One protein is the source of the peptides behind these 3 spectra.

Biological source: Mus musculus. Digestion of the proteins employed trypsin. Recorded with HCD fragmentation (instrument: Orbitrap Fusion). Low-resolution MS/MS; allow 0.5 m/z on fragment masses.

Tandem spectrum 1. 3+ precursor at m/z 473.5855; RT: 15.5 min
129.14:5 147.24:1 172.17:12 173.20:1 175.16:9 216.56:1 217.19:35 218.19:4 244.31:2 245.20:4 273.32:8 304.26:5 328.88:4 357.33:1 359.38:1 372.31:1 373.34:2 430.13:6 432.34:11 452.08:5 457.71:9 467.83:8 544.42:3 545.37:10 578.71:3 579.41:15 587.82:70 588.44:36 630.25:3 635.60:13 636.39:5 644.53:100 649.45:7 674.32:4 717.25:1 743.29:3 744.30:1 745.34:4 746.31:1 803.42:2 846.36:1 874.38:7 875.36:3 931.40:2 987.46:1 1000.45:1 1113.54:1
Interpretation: MLSRQEELKER (99%)
Peaks accounted for:
* 175.16 = y1
* 432.34 = y3
* 545.37 = y4
* 273.32 = y4^2
* 674.32 = y5
* 803.42 = y6
* 931.40 = y7
* 544.42 = y8^2
* 587.82 = y9^2
* 644.53 = y10^2
* 430.13 = y10^3
* 245.20 = b2
* 745.34 = b6
* 874.38 = b7
* 328.88 = y5-18^2
* 635.60 = y10-18^2
* 217.19 = a2
* 457.71 = y7-18^2 or y7-17^2
* 467.83 = parent-18^3
* 746.31 = b6+i
* 875.36 = b7+i

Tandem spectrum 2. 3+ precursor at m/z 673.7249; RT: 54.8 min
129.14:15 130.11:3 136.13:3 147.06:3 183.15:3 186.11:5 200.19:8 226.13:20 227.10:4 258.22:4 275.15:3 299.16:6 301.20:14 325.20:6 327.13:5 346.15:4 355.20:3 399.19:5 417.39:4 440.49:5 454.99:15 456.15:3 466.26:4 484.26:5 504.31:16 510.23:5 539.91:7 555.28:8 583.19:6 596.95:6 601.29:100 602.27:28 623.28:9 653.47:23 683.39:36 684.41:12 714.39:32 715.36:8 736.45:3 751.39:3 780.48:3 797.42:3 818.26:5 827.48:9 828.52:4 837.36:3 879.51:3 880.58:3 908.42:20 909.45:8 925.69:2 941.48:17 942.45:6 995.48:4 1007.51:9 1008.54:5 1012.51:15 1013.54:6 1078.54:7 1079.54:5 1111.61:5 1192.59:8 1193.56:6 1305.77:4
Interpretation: KLLEAQPQVANLLPSAAQK (99%)
Peaks accounted for:
* 147.06 = y1
* 275.15 = y2
* 346.15 = y3
* 601.29 = y6
* 301.20 = y6^2
* 714.39 = y7
* 827.48 = y8
* 941.48 = y9
* 1012.51 = y10
* 1111.61 = y11
* 355.20 = b3
* 484.26 = b4
* 555.28 = b5
* 683.39 = b6
* 780.48 = b7
* 908.42 = b8
* 454.99 = b8^2
* 1007.51 = b9
* 1078.54 = b10
* 539.91 = b10^2
* 1192.59 = b11
* 596.95 = b11^2
* 1305.77 = b12
* 653.47 = b12^2
* 837.36 = b16^2
* 399.19 = y4-18
* 583.19 = y6-18
* 995.48 = y10-17
* 466.26 = b4-18
* 327.13 = a3
* 129.14 = y1-18 or y2-18^2
* 504.31 = y5 or b9^2
* 602.27 = y6+i
* 684.41 = b6+i
* 715.36 = y7+i
* 909.45 = b8+i
* 942.45 = y9+i
* 1008.54 = b9+i
* 1013.54 = y10+i
* 1079.54 = b10+i
* 1193.56 = b11+i

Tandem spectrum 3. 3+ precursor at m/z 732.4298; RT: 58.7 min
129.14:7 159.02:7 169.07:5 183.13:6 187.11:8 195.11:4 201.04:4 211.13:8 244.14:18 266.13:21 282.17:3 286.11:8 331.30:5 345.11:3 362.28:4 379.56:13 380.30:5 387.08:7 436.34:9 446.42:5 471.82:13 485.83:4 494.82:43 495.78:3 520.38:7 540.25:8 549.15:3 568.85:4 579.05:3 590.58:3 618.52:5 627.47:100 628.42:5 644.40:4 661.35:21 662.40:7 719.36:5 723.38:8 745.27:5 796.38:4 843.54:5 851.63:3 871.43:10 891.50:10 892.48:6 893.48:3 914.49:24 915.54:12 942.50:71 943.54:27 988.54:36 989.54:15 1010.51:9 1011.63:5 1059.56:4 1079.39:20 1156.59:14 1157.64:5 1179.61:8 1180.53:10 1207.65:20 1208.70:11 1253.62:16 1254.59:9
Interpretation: RAPAPPAPLAPPAPPAPPALTPK (99%)
Peaks accounted for:
* 244.14 = y2
* 345.11 = y3
* 723.38 = y7
* 362.28 = y7^2
* 891.50 = y9
* 446.42 = y9^2
* 988.54 = y10
* 494.82 = y10^2
* 1059.56 = y11
* 1156.59 = y12
* 579.05 = y12^2
* 1253.62 = y13
* 627.47 = y13^2
* 719.36 = y15^2
* 661.35 = b7
* 331.30 = b7^2
* 379.56 = b8^2
* 871.43 = b9
* 436.34 = b9^2
* 942.50 = b10
* 471.82 = b10^2
* 520.38 = b11^2
* 568.85 = b12^2
* 1207.65 = b13
* 211.13 = b2-17
* 914.49 = a10
* 662.40 = b7+i
* 892.48 = y9+i
* 943.54 = b10+i
* 989.54 = y10+i
* 1157.64 = y12+i
* 1208.70 = b13+i
* 1254.59 = y13+i

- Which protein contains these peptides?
  EH domain-binding protein 1 (Ehbp1, Q69ZW3).

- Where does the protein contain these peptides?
  RAPAPPAPLAPPAPPAPPALTPK (398-420), MLSRQEELKER (813-823), KLLEAQPQVANLLPSAAQK (956-974).

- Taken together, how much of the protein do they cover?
  53 of 1231 residues; coverage 4%.